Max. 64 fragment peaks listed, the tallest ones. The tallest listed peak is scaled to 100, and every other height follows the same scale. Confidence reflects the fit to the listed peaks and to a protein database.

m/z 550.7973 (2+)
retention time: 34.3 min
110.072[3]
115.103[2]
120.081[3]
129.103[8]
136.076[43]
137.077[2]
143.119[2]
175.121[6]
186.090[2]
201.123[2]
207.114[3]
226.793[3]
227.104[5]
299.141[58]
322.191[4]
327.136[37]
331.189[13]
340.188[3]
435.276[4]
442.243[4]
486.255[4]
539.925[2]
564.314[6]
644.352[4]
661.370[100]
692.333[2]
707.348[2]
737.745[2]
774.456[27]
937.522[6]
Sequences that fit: {"YYIPEIFR": "almost certain, 99%"}
PTMs: none | Calculated monoisotopic mass: 1099.5702 Da | Explained intensity: 88% | Backbone bonds with an ion: 7 of 7 | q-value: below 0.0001 | From protein: ATPase involved in chromosome partitioning (DEACI_0310, A0A8S0W5B9)
Marked peaks: 175.12 -> y1+ | 322.19 -> y2+ | 435.28 -> y3+ | 564.31 -> y4+ | 661.37 -> y5+ | 331.19 -> y5++ | 774.46 -> y6+ | 937.52 -> y7+ | 327.14 -> b2+ | 644.35 -> y5-NH3+ | 299.14 -> a2+ | 227.10 -> PE internal | 340.19 -> IPE internal | 120.08 -> F immonium | 136.08 -> Y immonium

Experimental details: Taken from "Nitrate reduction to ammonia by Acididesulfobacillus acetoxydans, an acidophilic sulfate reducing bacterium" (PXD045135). The sample comes from Acididesulfobacillus acetoxydans. The sample: strain: DSM 29876; material: cells; medium: anoxic basal medium with glycerol and yeast extract; time: mid-exponential phase; treatment: nitrate as electron acceptor (20 mM nitrate). Peptides were produced with trypsin as the protease. Note that the data were acquired on Orbitrap Exploris 480 with HCD fragmentation.